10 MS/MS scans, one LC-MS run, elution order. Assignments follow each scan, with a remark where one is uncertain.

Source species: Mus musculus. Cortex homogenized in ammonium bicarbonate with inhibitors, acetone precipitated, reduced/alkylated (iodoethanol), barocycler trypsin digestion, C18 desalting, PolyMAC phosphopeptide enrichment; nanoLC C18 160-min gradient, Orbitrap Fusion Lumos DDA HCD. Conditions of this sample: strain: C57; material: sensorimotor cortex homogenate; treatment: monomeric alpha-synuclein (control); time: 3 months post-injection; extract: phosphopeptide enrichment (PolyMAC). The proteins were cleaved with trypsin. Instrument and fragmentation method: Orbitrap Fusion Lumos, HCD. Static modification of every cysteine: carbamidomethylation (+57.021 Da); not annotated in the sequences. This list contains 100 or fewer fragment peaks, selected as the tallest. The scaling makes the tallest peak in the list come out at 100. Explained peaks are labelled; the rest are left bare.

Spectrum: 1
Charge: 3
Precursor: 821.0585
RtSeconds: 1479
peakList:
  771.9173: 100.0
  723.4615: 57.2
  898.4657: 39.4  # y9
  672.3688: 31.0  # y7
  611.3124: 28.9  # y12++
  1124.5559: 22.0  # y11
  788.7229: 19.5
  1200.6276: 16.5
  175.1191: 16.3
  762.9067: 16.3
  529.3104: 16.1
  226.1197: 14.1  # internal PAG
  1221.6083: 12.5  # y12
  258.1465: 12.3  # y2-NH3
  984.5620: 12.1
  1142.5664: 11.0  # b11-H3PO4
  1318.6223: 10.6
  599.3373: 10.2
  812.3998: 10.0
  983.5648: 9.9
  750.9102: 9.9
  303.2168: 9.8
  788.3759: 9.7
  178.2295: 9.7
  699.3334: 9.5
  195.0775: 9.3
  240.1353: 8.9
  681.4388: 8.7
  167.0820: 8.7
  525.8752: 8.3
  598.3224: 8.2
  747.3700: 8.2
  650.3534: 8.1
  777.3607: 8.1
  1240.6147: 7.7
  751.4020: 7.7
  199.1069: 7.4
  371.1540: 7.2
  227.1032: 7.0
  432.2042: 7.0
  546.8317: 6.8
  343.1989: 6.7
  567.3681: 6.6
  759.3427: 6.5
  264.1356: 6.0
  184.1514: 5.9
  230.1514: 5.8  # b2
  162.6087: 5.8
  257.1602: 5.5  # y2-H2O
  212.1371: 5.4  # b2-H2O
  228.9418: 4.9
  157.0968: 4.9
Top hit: KTS[+79.9663]N[+0.9840]SVEKTPSPPEPEPAGTAQK
Assignment confidence: 0.20
Next best: KTSNSVEKT[+79.9663]PSPPEPEPAGTAQK with an M+1 precursor (confidence 0.15); KTSNSVEKTPS[+79.9663]PPEPEPAGTAQK with an M+1 precursor (confidence 0.15)

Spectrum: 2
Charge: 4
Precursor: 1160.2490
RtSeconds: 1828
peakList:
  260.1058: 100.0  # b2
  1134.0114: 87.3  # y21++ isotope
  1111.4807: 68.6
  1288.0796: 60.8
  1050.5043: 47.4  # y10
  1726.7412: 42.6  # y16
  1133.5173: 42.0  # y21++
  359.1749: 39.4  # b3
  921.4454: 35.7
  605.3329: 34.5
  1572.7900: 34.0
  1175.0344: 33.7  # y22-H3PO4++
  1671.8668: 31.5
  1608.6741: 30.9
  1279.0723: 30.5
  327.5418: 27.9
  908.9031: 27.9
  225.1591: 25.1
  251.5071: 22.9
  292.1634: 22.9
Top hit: MQVDQEEPHTEEQQQQPQT[+79.9663]PAENKAESEEMETSQAGSKDK with an M+1 precursor
Assignment confidence: 0.50
Next best: MQVDQEEPHT[+79.9663]EEQQQQPQTPAENKAESEEMETSQAGSKDK with an M+1 precursor (confidence 0.05)
These differ only in where the modification sits.

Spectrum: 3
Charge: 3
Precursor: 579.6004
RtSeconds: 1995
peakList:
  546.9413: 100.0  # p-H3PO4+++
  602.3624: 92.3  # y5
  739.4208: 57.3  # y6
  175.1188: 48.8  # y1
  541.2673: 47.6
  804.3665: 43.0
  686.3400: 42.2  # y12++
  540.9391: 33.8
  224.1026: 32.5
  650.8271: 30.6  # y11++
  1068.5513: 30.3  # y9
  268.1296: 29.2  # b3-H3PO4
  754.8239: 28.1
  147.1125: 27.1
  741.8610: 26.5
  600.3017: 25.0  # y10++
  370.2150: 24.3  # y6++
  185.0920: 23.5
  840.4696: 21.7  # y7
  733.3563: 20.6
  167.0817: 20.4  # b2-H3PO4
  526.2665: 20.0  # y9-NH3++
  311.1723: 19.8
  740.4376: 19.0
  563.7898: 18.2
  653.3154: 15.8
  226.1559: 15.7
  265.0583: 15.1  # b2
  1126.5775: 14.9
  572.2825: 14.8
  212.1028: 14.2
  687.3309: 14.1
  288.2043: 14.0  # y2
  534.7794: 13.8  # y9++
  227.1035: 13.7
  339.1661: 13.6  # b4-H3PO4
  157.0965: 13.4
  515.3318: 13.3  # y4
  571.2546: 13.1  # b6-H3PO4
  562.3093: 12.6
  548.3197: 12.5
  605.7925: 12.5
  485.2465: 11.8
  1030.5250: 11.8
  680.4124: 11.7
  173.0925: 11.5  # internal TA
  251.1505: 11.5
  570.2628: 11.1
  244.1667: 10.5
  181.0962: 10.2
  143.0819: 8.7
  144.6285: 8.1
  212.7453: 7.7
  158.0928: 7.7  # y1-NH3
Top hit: S[+79.9663]PTATMNNTHSNILR
Assignment confidence: 0.95

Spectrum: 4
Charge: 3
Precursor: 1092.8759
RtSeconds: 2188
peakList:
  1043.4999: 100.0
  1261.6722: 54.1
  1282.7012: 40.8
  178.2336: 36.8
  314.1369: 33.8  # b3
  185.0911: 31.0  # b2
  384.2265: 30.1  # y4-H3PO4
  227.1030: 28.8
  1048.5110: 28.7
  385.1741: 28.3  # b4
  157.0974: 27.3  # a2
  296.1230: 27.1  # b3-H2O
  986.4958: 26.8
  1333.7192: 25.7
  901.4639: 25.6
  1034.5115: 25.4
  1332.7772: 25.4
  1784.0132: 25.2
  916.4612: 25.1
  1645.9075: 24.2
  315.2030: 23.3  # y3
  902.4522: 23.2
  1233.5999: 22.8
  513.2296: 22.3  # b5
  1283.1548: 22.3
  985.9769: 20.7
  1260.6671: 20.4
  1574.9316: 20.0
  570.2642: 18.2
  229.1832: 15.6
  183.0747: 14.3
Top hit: SPEAQTPVQEEAKHPTDIRPPEQVKS[+79.9663]PAK with an M+2 precursor
Assignment confidence: 0.55

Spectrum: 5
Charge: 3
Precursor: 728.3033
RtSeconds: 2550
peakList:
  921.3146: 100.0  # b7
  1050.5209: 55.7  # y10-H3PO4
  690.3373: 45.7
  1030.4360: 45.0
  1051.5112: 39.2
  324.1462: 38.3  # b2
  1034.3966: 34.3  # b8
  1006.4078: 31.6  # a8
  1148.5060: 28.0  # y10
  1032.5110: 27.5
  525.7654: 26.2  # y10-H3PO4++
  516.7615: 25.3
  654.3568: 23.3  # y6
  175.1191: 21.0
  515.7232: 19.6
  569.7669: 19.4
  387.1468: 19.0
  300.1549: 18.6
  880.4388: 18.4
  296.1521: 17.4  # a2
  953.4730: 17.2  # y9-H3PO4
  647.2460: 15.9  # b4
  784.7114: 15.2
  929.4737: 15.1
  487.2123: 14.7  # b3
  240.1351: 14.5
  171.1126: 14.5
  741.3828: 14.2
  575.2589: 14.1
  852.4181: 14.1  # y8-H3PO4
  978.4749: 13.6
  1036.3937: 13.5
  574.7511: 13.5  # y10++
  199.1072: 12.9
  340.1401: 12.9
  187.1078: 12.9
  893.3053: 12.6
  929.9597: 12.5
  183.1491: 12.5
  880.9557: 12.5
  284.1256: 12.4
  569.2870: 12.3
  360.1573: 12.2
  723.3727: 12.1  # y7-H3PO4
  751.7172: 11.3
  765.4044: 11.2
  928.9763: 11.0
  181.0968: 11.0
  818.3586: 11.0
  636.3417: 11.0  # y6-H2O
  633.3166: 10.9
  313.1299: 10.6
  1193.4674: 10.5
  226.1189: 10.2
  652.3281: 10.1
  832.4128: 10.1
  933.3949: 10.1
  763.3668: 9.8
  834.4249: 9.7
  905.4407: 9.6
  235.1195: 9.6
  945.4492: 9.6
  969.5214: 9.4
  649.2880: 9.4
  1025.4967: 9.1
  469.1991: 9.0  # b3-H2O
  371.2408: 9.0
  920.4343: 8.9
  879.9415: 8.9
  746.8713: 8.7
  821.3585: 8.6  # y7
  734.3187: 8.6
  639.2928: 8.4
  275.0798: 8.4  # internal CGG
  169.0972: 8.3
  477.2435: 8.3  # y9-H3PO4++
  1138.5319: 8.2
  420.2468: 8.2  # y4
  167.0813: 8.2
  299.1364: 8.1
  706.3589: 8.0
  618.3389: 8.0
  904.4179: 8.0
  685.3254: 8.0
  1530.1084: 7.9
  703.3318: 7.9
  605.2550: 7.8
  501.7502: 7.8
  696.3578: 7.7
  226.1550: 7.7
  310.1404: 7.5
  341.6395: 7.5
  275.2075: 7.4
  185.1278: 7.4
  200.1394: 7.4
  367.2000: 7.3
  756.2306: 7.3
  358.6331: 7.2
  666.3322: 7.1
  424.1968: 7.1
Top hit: HWYCCGGLPTES[+79.9663]PHSSVK with an M+1 precursor
Assignment confidence: 0.95

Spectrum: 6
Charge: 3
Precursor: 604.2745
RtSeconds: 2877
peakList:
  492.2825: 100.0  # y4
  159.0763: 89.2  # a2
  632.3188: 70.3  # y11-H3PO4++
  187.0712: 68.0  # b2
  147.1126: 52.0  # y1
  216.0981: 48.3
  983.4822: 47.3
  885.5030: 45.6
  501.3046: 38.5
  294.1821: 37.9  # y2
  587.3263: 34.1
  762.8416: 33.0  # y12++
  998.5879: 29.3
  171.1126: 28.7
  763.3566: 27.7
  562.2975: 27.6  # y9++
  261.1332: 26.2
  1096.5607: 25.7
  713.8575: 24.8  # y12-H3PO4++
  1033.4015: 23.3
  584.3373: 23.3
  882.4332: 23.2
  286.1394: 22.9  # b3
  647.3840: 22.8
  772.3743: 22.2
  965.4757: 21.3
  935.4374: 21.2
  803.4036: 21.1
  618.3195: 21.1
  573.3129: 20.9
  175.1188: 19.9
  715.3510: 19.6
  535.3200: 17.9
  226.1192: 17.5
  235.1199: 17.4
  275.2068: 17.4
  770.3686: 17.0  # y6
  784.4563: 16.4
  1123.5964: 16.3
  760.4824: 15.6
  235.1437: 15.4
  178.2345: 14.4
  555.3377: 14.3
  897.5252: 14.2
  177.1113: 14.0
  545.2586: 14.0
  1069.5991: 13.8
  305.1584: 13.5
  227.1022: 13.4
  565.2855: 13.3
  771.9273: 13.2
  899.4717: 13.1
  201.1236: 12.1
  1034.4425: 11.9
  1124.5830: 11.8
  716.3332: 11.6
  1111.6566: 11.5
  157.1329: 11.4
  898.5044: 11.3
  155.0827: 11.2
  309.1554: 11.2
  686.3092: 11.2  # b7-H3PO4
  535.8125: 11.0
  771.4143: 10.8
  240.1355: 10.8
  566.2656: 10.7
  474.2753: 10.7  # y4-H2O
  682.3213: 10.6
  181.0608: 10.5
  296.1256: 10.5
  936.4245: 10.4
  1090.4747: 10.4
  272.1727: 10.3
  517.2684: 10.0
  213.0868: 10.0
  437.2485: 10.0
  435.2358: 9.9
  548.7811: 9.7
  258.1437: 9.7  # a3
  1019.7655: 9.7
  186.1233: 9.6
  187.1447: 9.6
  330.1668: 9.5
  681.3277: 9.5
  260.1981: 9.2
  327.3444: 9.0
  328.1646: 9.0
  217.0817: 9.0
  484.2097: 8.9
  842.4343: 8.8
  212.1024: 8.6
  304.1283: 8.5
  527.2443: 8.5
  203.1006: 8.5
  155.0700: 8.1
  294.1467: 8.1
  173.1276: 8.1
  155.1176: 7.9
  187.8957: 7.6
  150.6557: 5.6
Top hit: DAVYGT[+79.9663]PQKYDPTFK with an M+1 precursor
Assignment confidence: 0.75

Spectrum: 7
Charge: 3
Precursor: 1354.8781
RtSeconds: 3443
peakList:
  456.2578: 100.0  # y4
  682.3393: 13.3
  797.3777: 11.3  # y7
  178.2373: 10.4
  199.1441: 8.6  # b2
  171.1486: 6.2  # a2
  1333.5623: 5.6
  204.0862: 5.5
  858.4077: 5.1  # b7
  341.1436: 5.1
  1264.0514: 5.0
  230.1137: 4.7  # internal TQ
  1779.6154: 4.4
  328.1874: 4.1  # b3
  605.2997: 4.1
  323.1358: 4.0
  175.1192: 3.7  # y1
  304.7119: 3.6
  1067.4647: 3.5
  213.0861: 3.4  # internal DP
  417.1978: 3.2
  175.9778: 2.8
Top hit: VVETQWDVSSAAS[+79.9663]PES[+79.9663]PEECARPEEPAS[+79.9663]PEDPPSR
Assignment confidence: 0.20
Next best: VVETQWDVS[+79.9663]SAAS[+79.9663]PESPEECARPEEPAS[+79.9663]PEDPPSR (confidence 0.05); VVETQWDVS[+79.9663]SAASPES[+79.9663]PEECARPEEPAS[+79.9663]PEDPPSR (confidence 0.05); VVETQWDVSS[+79.9663]AAS[+79.9663]PESPEECARPEEPAS[+79.9663]PEDPPSR (confidence 0.05)
These differ only in where the modification sits.

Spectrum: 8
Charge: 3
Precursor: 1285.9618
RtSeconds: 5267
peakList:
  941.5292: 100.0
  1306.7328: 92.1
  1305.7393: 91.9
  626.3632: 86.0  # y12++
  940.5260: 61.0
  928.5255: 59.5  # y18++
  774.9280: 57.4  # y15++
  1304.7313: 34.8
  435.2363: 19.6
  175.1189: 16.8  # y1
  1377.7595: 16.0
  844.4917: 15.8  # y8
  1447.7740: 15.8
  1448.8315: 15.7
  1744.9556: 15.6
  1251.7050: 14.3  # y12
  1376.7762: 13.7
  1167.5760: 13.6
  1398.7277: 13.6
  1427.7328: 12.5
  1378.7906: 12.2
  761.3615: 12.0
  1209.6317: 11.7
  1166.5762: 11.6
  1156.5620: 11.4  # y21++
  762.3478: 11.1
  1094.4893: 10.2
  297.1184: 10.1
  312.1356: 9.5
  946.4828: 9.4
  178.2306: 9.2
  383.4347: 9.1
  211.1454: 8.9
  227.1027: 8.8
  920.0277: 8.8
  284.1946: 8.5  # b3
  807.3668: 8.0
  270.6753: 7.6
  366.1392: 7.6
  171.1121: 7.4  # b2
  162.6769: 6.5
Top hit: GLLSQNGSFGPSPVSGGECS[+79.9663]PPLPAEPPGRPLSATLSR with an M+2 precursor
Assignment confidence: 0.30
Next best: GLLSQN[+0.9840]GSFGPSPVSGGECS[+79.9663]PPLPAEPPGRPLSATLSR with an M+1 precursor (confidence 0.10); GLLSQNGSFGPS[+79.9663]PVSGGECSPPLPAEPPGRPLSATLSR with an M+2 precursor (confidence 0.10)

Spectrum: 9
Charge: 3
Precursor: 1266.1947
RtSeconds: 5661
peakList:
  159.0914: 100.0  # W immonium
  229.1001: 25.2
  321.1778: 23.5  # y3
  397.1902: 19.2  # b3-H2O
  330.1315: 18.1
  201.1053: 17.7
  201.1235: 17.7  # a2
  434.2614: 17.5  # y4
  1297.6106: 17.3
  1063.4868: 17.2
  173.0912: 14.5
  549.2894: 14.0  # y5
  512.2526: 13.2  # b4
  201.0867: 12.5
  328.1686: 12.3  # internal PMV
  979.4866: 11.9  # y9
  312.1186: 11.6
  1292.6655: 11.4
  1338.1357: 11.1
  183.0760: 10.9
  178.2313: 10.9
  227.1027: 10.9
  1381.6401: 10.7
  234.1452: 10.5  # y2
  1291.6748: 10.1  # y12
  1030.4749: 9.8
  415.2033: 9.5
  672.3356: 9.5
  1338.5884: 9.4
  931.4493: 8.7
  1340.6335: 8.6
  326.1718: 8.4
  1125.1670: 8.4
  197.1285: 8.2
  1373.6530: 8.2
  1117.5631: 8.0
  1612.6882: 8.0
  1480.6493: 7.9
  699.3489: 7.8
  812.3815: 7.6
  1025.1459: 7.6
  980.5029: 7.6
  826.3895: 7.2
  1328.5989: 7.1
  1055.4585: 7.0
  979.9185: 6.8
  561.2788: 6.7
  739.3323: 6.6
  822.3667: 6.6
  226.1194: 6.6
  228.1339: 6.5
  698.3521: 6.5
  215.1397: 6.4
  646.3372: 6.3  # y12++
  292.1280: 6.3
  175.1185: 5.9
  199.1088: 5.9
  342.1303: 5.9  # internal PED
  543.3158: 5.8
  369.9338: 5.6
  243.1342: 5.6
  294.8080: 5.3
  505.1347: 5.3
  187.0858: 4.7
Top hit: DLWPMVS[+79.9663]PEDTQS[+79.9663]LS[+79.9663]FSEESPSKETSLDISSK
Assignment confidence: 0.25
Next best: DLWPMVS[+79.9663]PEDT[+79.9663]QSLS[+79.9663]FSEESPSKETSLDISSK (confidence 0.15); DLWPMVS[+79.9663]PEDT[+79.9663]QS[+79.9663]LSFSEESPSKETSLDISSK (confidence 0.15); DLWPMVSPEDTQS[+79.9663]LS[+79.9663]FSEES[+79.9663]PSKETSLDISSK (confidence 0.10)
These differ only in where the modification sits.

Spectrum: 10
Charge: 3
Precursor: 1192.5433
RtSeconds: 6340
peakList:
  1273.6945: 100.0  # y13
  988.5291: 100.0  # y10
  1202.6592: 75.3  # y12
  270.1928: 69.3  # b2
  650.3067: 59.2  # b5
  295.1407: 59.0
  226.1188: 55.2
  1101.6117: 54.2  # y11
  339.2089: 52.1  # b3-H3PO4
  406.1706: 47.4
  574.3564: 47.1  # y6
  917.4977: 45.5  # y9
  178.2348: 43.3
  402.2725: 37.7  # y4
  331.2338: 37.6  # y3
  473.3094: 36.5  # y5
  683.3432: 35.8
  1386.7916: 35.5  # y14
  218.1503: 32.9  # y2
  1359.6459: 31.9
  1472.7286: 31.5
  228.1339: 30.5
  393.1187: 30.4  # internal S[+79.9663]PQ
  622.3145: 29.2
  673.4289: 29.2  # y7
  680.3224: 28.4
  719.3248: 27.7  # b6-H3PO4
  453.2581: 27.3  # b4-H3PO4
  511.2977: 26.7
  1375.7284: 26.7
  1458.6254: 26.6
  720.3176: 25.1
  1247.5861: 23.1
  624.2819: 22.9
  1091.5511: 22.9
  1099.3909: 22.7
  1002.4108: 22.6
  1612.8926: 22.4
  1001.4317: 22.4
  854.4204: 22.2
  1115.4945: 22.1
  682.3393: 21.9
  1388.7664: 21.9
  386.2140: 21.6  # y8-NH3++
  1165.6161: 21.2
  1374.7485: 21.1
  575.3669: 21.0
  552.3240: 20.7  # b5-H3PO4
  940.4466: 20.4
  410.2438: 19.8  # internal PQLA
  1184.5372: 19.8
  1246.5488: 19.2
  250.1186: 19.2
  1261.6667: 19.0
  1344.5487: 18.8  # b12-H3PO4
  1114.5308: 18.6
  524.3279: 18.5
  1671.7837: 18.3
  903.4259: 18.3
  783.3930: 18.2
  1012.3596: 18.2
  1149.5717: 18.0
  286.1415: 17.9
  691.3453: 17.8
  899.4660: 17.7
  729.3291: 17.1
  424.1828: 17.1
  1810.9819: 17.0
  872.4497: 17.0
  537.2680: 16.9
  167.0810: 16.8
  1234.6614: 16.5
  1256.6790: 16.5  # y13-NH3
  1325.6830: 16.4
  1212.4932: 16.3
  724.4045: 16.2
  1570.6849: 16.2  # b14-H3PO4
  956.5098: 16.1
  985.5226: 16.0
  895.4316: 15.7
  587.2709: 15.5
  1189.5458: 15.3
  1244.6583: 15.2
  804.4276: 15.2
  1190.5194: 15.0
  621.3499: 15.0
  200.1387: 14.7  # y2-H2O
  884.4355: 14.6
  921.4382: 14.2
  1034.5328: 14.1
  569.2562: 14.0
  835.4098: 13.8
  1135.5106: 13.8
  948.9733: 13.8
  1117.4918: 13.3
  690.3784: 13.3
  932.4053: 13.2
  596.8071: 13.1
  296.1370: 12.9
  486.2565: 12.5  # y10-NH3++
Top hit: RLS[+79.9663]NVS[+79.9663]SSGS[+79.9663]INLLES[+79.9663]PQLATLAEDVTAALAK
Assignment confidence: 0.35
Next best: RLS[+79.9663]NVS[+79.9663]S[+79.9663]SGSINLLES[+79.9663]PQLATLAEDVTAALAK (confidence 0.15); RLS[+79.9663]NVS[+79.9663]SS[+79.9663]GSINLLES[+79.9663]PQLATLAEDVTAALAK (confidence 0.15); RLS[+79.9663]NVSSS[+79.9663]GS[+79.9663]INLLES[+79.9663]PQLATLAEDVTAALAK (confidence 0.15)
These differ only in where the modification sits.